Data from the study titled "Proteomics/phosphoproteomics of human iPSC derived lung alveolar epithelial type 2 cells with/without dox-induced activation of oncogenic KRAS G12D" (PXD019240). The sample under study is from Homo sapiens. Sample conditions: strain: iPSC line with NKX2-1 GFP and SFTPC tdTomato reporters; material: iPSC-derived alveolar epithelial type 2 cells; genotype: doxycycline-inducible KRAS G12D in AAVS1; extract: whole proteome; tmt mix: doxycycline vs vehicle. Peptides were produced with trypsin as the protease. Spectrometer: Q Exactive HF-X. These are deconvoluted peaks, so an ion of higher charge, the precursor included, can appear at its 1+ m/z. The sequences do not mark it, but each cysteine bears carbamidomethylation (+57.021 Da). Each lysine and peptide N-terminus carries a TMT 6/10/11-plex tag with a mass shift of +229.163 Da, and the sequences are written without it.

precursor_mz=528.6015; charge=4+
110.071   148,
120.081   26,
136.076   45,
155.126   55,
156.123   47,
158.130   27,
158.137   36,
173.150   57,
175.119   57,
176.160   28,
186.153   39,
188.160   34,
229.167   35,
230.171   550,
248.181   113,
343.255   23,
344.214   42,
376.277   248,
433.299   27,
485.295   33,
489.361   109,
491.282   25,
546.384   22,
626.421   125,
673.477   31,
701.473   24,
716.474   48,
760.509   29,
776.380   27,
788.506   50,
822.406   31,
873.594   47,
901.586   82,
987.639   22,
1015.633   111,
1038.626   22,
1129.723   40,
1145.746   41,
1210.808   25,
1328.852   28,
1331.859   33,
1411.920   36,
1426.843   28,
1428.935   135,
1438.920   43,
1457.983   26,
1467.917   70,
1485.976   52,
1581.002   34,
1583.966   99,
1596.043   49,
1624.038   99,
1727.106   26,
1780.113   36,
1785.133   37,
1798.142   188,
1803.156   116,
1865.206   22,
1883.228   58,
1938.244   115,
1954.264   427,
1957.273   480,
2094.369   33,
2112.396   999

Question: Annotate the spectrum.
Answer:
- y1 +K, 376.28
- y2 +I, 489.36
- y3 +H, 626.42
- y6 +NLK, 1210.81
- b1 +N, 344.21
- b2 +K, 701.47
- b3 +S, 788.51
- b4 +L, 901.59
- b5 +N, 1015.63
- b7 +LK, 1485.98
- a2, 673.48
- a3, 760.51
- a4, 873.59
- a5, 987.64
- a7, 1457.98
- Imm-H, 110.07
- cleaved tag, 230.17

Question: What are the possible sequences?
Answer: NKSLNLKHIK
Conf.: 99%
Lower-ranked matches: none in contention

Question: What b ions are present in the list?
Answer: b1, b2, b3, b4, b5 and b7.

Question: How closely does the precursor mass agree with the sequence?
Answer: The calculated m/z equals 528.6013; accordingly, the error equals +0.3 ppm.

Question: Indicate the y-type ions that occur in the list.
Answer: y1, y2, y3 and y6.

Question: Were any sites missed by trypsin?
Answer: 2, namely after K2 and K7.